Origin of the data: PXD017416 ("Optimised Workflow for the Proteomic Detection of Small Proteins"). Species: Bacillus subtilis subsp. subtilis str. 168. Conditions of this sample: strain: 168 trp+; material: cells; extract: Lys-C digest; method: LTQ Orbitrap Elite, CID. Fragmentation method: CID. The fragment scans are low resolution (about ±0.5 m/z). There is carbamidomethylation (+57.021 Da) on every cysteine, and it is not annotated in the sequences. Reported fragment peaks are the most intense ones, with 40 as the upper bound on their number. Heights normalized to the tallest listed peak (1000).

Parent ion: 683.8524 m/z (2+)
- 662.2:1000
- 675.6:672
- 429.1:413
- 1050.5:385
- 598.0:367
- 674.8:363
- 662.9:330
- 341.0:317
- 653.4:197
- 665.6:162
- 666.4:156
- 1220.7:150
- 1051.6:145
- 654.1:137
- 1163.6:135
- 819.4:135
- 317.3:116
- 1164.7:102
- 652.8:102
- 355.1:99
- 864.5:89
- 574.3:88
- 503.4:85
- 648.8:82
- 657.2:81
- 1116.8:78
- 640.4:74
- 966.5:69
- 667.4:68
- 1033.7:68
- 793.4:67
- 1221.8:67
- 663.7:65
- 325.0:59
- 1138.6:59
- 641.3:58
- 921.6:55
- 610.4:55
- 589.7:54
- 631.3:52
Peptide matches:
1. (+43.01)-ESYRLTAGELGK	0.85
Elemental formula: C58H95N17O21
Mass error: +1.0 ppm
Explained intensity: 33%
Cleavages seen: 7 of 11
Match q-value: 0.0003
Protein: Septation ring formation regulator EzrA (ezrA, O34894)
Species: Bacillus subtilis
Precursor neutral mass: 1365.690 Da
Peaks accounted for:
317.3  y(3)+
503.4  y(5)+
574.3  y(6)+
598.0  y(11)++
674.8  precursor-H2O++
793.4  b(6)+
864.5  b(7)+
921.6  b(8)+
1033.7  b(9)-NH3+
1050.5  b(9)+
1051.6  b(9)+ iso1
1163.6  b(10)+
1164.7  b(10)+ iso1
1220.7  b(11)+
1221.8  b(11)+ iso1